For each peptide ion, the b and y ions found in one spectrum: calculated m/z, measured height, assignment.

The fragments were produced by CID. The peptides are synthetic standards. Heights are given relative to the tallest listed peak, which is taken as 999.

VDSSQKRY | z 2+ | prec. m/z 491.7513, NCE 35
pic 215.103 intensité 60 "b2+"
pic 302.135 intensité 20 "b3+"
pic 338.182 intensité 70 "y2+"
pic 341.188 intensité 40 "y5++"
pic 384.704 intensité 999 "y6++"
pic 401.214 intensité 80 "b7++"
pic 442.217 intensité 250 "y7++"
pic 466.277 intensité 30 "y3+"
pic 594.336 intensité 40 "y4+"
pic 681.368 intensité 40 "y5+"
pic 768.400 intensité 100 "y6+"
pic 883.427 intensité 10 "y7+"

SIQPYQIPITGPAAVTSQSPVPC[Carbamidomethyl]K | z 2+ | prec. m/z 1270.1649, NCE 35
pic 404.196 intensité 40 "y3+"
pic 589.298 intensité 20 "b5+"
pic 600.317 intensité 20 "y5+"
pic 687.349 intensité 20 "y6+"
pic 699.856 intensité 10 "y14++"
pic 717.357 intensité 30 "b6+"
pic 830.441 intensité 180 "b7+"
pic 855.448 intensité 30 "y17++"
pic 902.440 intensité 30 "y8+"
pic 911.990 intensité 10 "y18++"
pic 1003.488 intensité 70 "y9+"
pic 1040.578 intensité 30 "b9+"
pic 1102.556 intensité 50 "y10+"
pic 1106.078 intensité 440 "y21++"
pic 1141.625 intensité 50 "b10+"
pic 1170.107 intensité 110 "y22++"
pic 1173.593 intensité 30 "y11+"
pic 1198.647 intensité 30 "b11+"
pic 1341.683 intensité 100 "y13+"
pic 1398.705 intensité 180 "y14+"
pic 1437.774 intensité 20 "b14+"
pic 1499.752 intensité 150 "y15+"
pic 1536.842 intensité 30 "b15+"
pic 1612.836 intensité 20 "y16+"
pic 1637.890 intensité 10 "b16+"
pic 1709.889 intensité 999 "y17+"
pic 1822.973 intensité 80 "y18+"
pic 1852.980 intensité 20 "b18+"
pic 1940.012 intensité 20 "b19+"
pic 1951.032 intensité 10 "y19+"

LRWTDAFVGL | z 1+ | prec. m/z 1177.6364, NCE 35
pic 456.272 intensité 20 "b3+"
pic 557.319 intensité 30 "b4+"
pic 672.346 intensité 999 "b5+"
pic 743.383 intensité 60 "b6+"
pic 890.452 intensité 80 "b7+"
pic 989.520 intensité 130 "b8+"
pic 1046.542 intensité 140 "b9+"
pic 1064.552 intensité 490 "y9+"

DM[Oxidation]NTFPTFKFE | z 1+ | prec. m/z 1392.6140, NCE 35
pic 423.224 intensité 20 "y3+"
pic 570.292 intensité 50 "y4+"
pic 625.229 intensité 30 "b5+"
pic 722.281 intensité 20 "b6+"
pic 768.393 intensité 999 "y6+"
pic 823.329 intensité 20 "b7+"
pic 915.461 intensité 180 "y7+"
pic 970.398 intensité 80 "b8+"
pic 1016.509 intensité 90 "y8+"
pic 1098.492 intensité 30 "b9+"
pic 1130.552 intensité 140 "y9+"
pic 1245.561 intensité 310 "b10+"
pic 1277.587 intensité 579 "y10+"

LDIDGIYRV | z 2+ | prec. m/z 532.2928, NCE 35
pic 229.118 intensité 277 "b2+"
pic 274.187 intensité 84 "y2+"
pic 275.671 intensité 24 "y4++"
pic 304.182 intensité 72 "y5++"
pic 342.202 intensité 132 "b3+"
pic 361.695 intensité 12 "y6++"
pic 418.237 intensité 156 "y7++"
pic 437.251 intensité 554 "y3+"
pic 457.229 intensité 493 "b4+"
pic 473.753 intensité 530 "b8++"
pic 475.751 intensité 144 "y8++"
pic 514.251 intensité 999 "b5+"
pic 550.335 intensité 96 "y4+"
pic 607.356 intensité 397 "y5+"
pic 627.335 intensité 229 "b6+"
pic 722.383 intensité 481 "y6+"
pic 790.398 intensité 72 "b7+"
pic 835.467 intensité 433 "y7+"
pic 946.499 intensité 48 "b8+"
pic 950.494 intensité 60 "y8+"